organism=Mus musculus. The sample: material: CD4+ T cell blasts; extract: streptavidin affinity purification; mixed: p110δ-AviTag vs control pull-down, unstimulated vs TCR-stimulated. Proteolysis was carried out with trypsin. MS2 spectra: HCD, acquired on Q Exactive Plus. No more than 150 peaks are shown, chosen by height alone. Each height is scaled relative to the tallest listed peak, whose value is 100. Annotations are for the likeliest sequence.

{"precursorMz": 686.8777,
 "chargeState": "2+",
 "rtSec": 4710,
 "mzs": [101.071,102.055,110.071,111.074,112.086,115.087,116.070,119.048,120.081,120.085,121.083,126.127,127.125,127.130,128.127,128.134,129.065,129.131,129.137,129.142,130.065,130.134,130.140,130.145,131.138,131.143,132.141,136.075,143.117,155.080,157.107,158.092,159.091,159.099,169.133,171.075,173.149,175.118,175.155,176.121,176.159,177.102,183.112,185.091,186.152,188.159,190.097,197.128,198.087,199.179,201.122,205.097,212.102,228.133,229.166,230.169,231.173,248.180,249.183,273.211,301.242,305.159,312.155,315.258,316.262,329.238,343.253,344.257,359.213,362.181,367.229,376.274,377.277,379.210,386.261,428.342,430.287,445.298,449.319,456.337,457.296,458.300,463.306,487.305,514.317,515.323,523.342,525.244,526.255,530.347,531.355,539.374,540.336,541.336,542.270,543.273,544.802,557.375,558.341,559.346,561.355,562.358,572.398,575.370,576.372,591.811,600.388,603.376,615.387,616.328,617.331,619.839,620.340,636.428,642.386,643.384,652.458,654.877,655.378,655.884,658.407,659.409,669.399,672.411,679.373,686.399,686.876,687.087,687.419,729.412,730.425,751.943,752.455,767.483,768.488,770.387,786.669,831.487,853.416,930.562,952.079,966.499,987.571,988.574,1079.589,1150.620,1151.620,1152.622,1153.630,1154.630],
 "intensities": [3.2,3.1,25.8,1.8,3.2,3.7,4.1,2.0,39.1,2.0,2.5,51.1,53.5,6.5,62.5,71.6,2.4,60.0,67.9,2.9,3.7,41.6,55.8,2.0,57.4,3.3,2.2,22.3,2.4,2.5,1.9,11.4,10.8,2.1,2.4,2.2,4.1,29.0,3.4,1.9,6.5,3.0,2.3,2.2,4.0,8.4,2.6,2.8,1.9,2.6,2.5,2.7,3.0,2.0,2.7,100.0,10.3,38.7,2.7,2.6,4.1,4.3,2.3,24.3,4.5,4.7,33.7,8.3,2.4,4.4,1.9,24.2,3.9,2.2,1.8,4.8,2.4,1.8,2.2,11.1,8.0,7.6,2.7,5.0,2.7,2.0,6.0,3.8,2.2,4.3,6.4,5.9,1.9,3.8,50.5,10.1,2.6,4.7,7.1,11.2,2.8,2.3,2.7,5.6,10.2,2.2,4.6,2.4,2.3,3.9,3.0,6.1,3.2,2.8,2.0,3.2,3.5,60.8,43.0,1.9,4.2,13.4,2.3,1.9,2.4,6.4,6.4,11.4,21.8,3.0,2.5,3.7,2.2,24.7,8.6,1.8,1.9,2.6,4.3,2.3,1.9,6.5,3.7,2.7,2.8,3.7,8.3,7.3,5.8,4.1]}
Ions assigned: 175.12 is y1, 379.21 is y3, 542.27 is y4, 770.39 is y6, 343.25 is b1, 456.34 is b2, 603.38 is b3, 831.49 is b5, 157.11 is y1-H2O, 158.09 is y1-NH3, 305.16 is y2-NH3, 362.18 is y3-NH3, 525.24 is y4-NH3, 853.42 is y7-CH4SO, 966.50 is y8-CH4SO, 539.37 is b3-CH4SO, 652.46 is b4-CH4SO, 767.48 is b5-CH4SO, 987.57 is b7-CH4SO, 315.26 is a1, 428.34 is a2, 654.88 is precursor-CH4SO²⁺, 686.88 is precursor²⁺, 112.09 is imm(R-NH3), 120.08 is imm(F), 136.08 is imm(Y), 230.17 is tag ion, 126.13 is reporter, 127.13 is reporter, 127.13 is reporter, 128.13 is reporter, 128.13 is reporter, 129.13 is reporter, 129.14 is reporter, 129.14 is reporter, 130.13 is reporter, 130.14 is reporter, 130.15 is reporter, 131.14 is reporter, 131.14 is reporter, 121.08 is imm(F) M+1, 132.14 is reporter M+1, 176.12 is y1 M+1, 231.17 is tag ion M+1, 316.26 is a1 M+1, 344.26 is b1 M+1, 543.27 is y4 M+1, 655.38 is precursor-CH4SO²⁺ M+1, 655.88 is precursor-CH4SO²⁺ M+2, 768.49 is b5-CH4SO M+1, 988.57 is b7-CH4SO M+1
Matches: {"(+229.16)-LLM(+15.99)LDYGFR": "98%"}
Precursor error: -1.1 ppm | Explained intensity: 70% | Cleavages seen: 6 of 8 | From protein: Interferon-induced very large GTPase 1 (Gvin1, Q80SU7) | Position in protein: 914-922 | Taxon: Mus musculus | Neutral mass: 1371.741 Da